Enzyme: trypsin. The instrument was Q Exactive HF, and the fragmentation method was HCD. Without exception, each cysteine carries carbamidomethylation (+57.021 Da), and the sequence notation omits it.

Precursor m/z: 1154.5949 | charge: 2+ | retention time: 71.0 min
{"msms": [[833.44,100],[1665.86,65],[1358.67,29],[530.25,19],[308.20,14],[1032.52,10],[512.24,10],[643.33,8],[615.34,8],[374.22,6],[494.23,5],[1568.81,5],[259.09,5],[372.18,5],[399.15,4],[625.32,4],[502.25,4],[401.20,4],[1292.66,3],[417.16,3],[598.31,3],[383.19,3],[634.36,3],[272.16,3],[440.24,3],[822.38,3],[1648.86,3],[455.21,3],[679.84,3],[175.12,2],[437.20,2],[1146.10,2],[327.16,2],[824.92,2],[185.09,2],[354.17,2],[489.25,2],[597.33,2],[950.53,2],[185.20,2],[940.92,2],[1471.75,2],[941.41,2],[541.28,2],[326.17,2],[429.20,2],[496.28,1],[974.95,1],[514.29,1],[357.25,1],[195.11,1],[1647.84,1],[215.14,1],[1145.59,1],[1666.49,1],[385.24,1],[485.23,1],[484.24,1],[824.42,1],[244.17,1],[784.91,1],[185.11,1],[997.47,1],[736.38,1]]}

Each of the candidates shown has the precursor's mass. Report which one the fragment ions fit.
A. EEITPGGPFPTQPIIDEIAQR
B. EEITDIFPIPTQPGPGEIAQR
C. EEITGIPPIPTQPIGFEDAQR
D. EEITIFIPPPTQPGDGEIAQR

C = EEITGIPPIPTQPIGFEDAQR. The counts of b and y ions that match are 4 for A, 4 for B, 18 for C and 4 for D.

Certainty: very high
Peak identities: 175.12: y1+; 195.11: int. PP; 215.14: int. IT; 259.09: b2+; 272.16: int. ITG; 308.20: int. IPP; 354.17: b3-H2O+; 372.18: b3+; 374.22: y3+; 385.24: int. ITGI; 401.20: int. EITG; 455.21: b4-H2O+; 489.25: y4+; 502.25: a5+; 512.24: b5-H2O+; 530.25: b5+; 615.34: a6+; 625.32: b6-H2O+; 634.36: int. PPIPTQ; 643.33: b6+; 679.84: y12++; 736.38: y13++; 784.91: y14++; 822.38: y7+; 824.92: y15-NH3++; 833.44: y15++; 950.53: b9+; 1032.52: y9+; 1145.59: prec-H2O++; 1146.10: prec-H2O++ isotope; 1358.67: y12+; 1471.75: y13+; 1568.81: y14+; 1665.86: y15+